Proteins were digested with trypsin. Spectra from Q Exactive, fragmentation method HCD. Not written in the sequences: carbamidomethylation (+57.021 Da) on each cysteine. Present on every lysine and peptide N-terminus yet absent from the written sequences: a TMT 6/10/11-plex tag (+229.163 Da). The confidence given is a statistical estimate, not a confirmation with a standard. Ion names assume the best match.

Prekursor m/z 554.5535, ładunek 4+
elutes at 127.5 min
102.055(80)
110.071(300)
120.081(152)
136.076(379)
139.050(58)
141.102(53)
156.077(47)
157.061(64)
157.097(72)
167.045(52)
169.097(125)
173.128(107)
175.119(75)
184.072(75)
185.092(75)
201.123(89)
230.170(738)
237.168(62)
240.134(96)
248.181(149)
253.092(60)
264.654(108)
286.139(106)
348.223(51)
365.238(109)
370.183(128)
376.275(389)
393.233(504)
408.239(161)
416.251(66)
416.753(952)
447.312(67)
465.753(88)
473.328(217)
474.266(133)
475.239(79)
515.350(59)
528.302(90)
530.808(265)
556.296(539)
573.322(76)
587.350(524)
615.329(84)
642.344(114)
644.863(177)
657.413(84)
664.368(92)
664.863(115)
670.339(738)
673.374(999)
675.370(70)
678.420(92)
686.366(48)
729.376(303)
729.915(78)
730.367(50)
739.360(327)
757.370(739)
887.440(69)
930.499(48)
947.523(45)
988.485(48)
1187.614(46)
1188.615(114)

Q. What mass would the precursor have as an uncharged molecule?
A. Result 2214.185 Da; calc: (m/z − 1.00728) × 4.

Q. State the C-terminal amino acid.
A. Lysine, i.e. K.

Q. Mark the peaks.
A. 110.071 -> Imm-H, 136.076 -> Imm-Y, 173.128 -> int. SI-CO, 201.123 -> int. SI, 230.170 -> intact tag, 253.092 -> int. DH, 286.139 -> int. IGD, 348.223 -> y3++, 365.238 -> a1, 376.275 -> y1, 393.233 -> b1, 408.239 -> y4-NH3++, 416.753 -> y4++, 465.753 -> y5-NH3++, 474.266 -> y5++, 515.350 -> y2-NH3, 528.302 -> a2, 530.808 -> y6++, 556.296 -> b2, 587.350 -> y7++, 642.344 -> a3, 644.863 -> y8++, 664.368 -> y9-H2O++, 664.863 -> y9-NH3++, 670.339 -> b3, 673.374 -> y9++, 729.376 -> a4, 729.915 -> y10++, 739.360 -> b4-H2O, 757.370 -> b4, 930.499 -> y5-NH3, 947.523 -> y5

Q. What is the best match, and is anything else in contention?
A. YYNSIGDIIDHYRK 99%

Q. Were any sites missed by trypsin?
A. 1 left uncut: after R13.

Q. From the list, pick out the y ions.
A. y1, y3, y4, y5, y6, y7, y8, y9 and y10.

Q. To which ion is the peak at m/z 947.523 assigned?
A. m/z 947.523 is assigned as y5, that is, the last 5 residues (DHYRK), charge 1+.

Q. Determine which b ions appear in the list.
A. b1, b2, b3 and b4.